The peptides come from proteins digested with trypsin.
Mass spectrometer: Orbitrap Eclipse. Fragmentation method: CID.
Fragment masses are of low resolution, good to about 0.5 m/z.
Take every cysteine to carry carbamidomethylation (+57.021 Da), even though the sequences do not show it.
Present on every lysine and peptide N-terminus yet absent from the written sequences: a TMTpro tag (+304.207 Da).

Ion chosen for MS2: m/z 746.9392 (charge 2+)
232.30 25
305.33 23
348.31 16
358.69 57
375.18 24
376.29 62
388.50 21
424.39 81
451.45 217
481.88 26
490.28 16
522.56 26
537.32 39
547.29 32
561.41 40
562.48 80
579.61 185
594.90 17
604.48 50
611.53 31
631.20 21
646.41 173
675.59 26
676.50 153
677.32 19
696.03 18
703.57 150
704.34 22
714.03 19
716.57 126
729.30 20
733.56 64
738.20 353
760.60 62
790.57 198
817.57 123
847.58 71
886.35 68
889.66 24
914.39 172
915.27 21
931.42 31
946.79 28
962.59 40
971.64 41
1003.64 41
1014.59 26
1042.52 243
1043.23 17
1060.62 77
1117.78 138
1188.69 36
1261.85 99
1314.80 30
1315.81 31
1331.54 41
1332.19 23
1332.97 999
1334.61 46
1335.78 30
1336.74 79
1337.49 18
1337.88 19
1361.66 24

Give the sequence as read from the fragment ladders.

The precursor at m/z 746.9392 with charge 2+ has a neutral mass of 1491.864 Da.

y series | from C-terminus | start H2O + H+ (19.018):
y1 451.45: +432.43 = K(+304.21)
y2 522.56: +71.11 = A
y3 579.61: +57.05 = G
y4 676.50: +96.89 = P
y5 733.56: +57.06 = G
y6 790.57: +57.01 = G
y7 889.66: +99.09 = V
y8 946.79: +57.13 = G
y9 1003.64: +56.85 = G
y10 1060.62: +56.98 = G
y11 1117.78: +57.16 = G
MH+ minus the last y ion: 375.09 = A with the terminal +304.21

b series, N-terminal residue first, counted from a proton (1.007):
b1 376.29: +375.28 = A with the terminal +304.21
b ion 547.29: +171.00 = a gap consistent with G + N
b ion 604.48: +57.19 = G
b ion 703.57: +99.09 = V
b ion 760.60: +57.03 = G
b ion 817.57: +56.97 = G
b ion 914.39: +96.82 = P
b ion 971.64: +57.25 = G
b ion 1042.52: +70.88 = A
Interval from the last b ion to the full peptide (MH+ less H2O): 432.34 = K(+304.21)

It matches AGGGGVGGPGAK, which is 1491.865 Da by calculation.

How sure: very high, 99%
Peak assignments: [(451.45, "y1 +K"), (522.56, "y2 +A"), (579.61, "y3 +G"), (676.50, "y4 +P"), (733.56, "y5 +G"), (790.57, "y6 +G"), (889.66, "y7 +V"), (946.79, "y8 +G"), (1003.64, "y9 +G"), (1060.62, "y10 +G"), (1117.78, "y11 +G"), (376.29, "b1 +A"), (547.29, "b4 +GGG"), (604.48, "b5 +G"), (703.57, "b6 +V"), (760.60, "b7 +G"), (817.57, "b8 +G"), (914.39, "b9 +P"), (971.64, "b10 +G"), (1042.52, "b11 +A"), (561.41, "y3-H2O"), (562.48, "y3-NH3"), (716.57, "y5-NH3"), (348.31, "a1"), (675.59, "a6"), (1014.59, "a11"), (738.20, "precursor-H2O(2+)"), (677.32, "y4 isotope"), (915.27, "b9 isotope")]